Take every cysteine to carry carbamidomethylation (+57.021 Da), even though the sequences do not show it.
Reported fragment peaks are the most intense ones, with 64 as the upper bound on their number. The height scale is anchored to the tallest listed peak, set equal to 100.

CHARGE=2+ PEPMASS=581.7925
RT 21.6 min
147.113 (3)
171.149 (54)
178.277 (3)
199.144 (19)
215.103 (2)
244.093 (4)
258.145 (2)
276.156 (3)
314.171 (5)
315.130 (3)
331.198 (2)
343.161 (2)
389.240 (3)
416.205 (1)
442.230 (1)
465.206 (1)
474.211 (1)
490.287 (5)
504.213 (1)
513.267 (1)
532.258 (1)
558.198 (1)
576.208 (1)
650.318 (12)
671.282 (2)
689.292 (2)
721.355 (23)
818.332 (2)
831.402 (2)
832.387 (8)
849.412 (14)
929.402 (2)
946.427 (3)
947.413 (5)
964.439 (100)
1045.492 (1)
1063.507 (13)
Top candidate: VVDQACTLEK
How sure: confident, 99%
Mods: only the fixed ones; Share of listed intensity explained: 95%; Bond coverage: 9 of 9; From protein: Outer kinetochore KNL1 complex subunit KNL1 (KNL1, Q8NG31); Protein positions: 1286-1295; Precursor neutral mass: 1161.570 Da
Ions assigned:
147.113 (3) y1
171.149 (54) a2
178.277 (3) unassigned
199.144 (19) b2
215.103 (2) internal VD
244.093 (4) internal DQ
258.145 (2) y2-H2O
276.156 (3) y2
314.171 (5) b3
315.130 (3) internal DQA
331.198 (2) unassigned
343.161 (2) internal VDQ
389.240 (3) y3
416.205 (1) y7-H2O^2+
442.230 (1) b4
465.206 (1) unassigned
474.211 (1) y8-NH3^2+
490.287 (5) y4
504.213 (1) internal CTLE
513.267 (1) b5
532.258 (1) y9^2+
558.198 (1) unassigned
576.208 (1) unassigned
650.318 (12) y5
671.282 (2) unassigned
689.292 (2) unassigned
721.355 (23) y6
818.332 (2) unassigned
831.402 (2) y7-H2O
832.387 (8) y7-NH3
849.412 (14) y7
929.402 (2) unassigned
946.427 (3) y8-H2O
947.413 (5) y8-NH3
964.439 (100) y8
1045.492 (1) y9-H2O
1063.507 (13) y9

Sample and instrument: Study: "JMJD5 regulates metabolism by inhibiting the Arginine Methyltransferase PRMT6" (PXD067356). The study's record names Homo sapiens and Mus musculus. Sample conditions: genotype: JMJD5 wild type. Protease for the digest: trypsin. Measured on Orbitrap Fusion Lumos (HCD).